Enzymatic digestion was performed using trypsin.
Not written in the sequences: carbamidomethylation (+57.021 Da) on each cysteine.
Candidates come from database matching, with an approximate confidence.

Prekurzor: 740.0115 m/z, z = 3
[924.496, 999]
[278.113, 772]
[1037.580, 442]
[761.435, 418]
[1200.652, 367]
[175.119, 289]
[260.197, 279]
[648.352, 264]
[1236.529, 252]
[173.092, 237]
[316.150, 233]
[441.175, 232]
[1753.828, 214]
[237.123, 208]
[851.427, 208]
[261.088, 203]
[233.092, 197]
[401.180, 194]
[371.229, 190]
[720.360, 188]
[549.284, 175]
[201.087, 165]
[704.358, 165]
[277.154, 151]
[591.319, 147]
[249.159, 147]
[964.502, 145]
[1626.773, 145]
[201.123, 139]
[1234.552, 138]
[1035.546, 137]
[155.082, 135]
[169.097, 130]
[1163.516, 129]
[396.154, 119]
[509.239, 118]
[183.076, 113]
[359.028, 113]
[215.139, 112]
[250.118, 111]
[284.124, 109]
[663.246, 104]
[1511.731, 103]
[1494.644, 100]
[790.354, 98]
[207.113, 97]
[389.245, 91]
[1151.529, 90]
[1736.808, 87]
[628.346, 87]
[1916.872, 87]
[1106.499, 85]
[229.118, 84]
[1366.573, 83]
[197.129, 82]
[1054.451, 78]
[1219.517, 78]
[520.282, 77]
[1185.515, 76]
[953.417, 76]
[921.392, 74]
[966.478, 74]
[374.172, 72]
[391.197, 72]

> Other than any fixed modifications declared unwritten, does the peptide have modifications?
None to report.

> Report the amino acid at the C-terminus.
The residue is lysine (K).

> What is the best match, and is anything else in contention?
EATYQNFREDMIEAMELK (prob. 99%)

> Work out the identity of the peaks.
173.092 a2
183.076 b2-18
201.087 b2
260.197 y2
284.124 b3-18
371.229 y3-18
389.245 y3
401.180 int. RED
520.282 y4
591.319 y5
720.360 y6
964.502 y8
1236.529 b10-18
1511.731 y12
1736.808 y14-17
1753.828 y14
1916.872 y15
Likely co-fragmented peptide: YNYLYLVCLTR (2+), giving y1 175.119, b2 278.113, b3 441.175, y4 549.284, y5 648.352, y6 761.435, y7 924.496, y8 1037.580, y9 1200.652